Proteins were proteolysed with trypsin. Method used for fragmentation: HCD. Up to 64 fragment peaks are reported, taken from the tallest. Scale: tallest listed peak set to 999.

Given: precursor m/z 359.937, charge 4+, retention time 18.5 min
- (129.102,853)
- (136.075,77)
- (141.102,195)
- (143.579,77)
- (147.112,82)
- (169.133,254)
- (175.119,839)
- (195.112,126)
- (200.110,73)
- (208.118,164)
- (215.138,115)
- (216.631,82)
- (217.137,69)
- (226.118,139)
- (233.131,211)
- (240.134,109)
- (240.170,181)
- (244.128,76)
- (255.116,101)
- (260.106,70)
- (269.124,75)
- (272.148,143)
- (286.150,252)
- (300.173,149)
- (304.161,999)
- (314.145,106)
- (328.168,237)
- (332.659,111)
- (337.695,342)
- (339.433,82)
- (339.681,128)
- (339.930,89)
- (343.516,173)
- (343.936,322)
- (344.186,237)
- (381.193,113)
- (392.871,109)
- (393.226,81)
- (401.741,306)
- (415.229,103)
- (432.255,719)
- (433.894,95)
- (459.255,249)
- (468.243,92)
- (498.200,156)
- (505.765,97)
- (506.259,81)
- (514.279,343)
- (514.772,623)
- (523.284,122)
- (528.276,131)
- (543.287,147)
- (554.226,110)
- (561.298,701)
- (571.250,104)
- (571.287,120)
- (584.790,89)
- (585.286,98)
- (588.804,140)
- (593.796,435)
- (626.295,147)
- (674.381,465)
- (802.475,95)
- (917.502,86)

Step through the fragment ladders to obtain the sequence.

With m/z 359.937 and charge 4+, the precursor has a neutral mass of 1435.719 Da.

With water plus a proton (19.018) as the starting point, the y ladder from the C-terminus reads:
y1 175.119: +156.101 = R
y2 304.161: +129.042 = E
y3 432.255: +128.094 = K
y4 561.298: +129.043 = E
y5 674.381: +113.083 = L/I
y6 802.475: +128.094 = K
y7 917.502: +115.027 = D
MH+ - last y ion: 519.22 = an unassigned stretch

Result: [519.22 Da]DKLEKER, incomplete where a mass is shown. I and L are not distinguished.

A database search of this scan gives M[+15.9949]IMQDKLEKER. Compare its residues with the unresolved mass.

The gap of 519.22 is M[+15.9949]IMQ, calculated 519.219.
Whole peptide: calculated 1435.716 Da, measured 1435.719.

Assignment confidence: good, 90%
Alternative assignments: MIM[+15.9949]QDKLEKER [speculative, 5%]
Interpreted peaks, assuming the first: 175.119 is y1, 304.161 is y2, 432.255 is y3, 216.631 is y3 2+, 561.298 is y4, 674.381 is y5, 337.695 is y5 2+, 802.475 is y6, 401.741 is y6 2+, 917.502 is y7, 459.255 is y7 2+, 523.284 is y8 2+, 588.804 is y9 2+, 392.871 is y9 3+, 286.150 is y2-H2O, 143.579 is y2-H2O 2+, 415.229 is y3-NH3, 208.118 is y3-NH3 2+, 543.287 is y4-H2O, 272.148 is y4-H2O 2+, 393.226 is y6-NH3 2+, 514.279 is y8-H2O 2+, 514.772 is y8-NH3 2+, 328.168 is b3-CH4SO, 571.250 is b5-CH4SO, 233.131 is a2, 343.936 is precursor-CH4SO 4+, 244.128 is internal DK, 260.106 is internal MQ, 344.186 is precursor-CH4SO 4+ isotope